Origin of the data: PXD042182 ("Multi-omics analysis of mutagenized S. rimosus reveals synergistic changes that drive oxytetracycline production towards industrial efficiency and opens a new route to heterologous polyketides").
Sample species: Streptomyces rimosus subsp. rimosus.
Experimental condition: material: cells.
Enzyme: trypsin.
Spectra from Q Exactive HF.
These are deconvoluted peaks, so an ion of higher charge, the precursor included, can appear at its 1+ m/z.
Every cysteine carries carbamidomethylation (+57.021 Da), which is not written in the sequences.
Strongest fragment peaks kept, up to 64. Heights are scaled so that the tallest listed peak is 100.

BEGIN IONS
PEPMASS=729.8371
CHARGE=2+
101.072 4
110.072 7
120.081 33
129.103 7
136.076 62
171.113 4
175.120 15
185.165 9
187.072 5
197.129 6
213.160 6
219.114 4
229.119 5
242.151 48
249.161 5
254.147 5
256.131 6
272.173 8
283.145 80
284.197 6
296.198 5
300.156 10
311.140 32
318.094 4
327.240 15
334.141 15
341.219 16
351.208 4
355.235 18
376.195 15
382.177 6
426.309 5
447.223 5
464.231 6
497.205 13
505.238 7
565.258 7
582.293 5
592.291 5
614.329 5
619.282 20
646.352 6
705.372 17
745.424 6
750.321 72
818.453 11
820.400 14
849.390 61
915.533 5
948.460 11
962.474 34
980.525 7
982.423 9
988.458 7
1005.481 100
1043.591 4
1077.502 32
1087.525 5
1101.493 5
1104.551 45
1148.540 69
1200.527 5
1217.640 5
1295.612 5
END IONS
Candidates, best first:
  YFADLVMNESGGR 99%
Molecular formula: C63H95N17O21S
Theoretical neutral mass: 1457.6609 Da
Intensity explained: 57%
Backbone bonds with an ion: 10 of 12
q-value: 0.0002
Protein: Betaine aldehyde dehydrogenase (gbsA2, A0ABY3Z0N0)
Position in protein: 116-128
Species: Streptomyces rimosus
Measured neutral mass: 1457.660 Da
Residues whose order the peaks leave open: S10-G12
Peak assignments: 120.081 (imm F), 136.076 (imm Y), 175.120 (y1), 185.165 (LV-CO internal), 187.072 (AD internal), 213.160 (LV internal), 219.114 (FA internal), 229.119 (DL internal), 283.145 (a2), 300.156 (ADL internal), 311.140 (b2), 334.141 (FAD internal), 376.195 (y4), 382.177 (b3), 447.223 (FADL internal), 497.205 (b4), 505.238 (y5), 619.282 (y6), 750.321 (y7), 849.390 (y8), 962.474 (y9), 1077.502 (y10), 1148.540 (y11), 1295.612 (y12)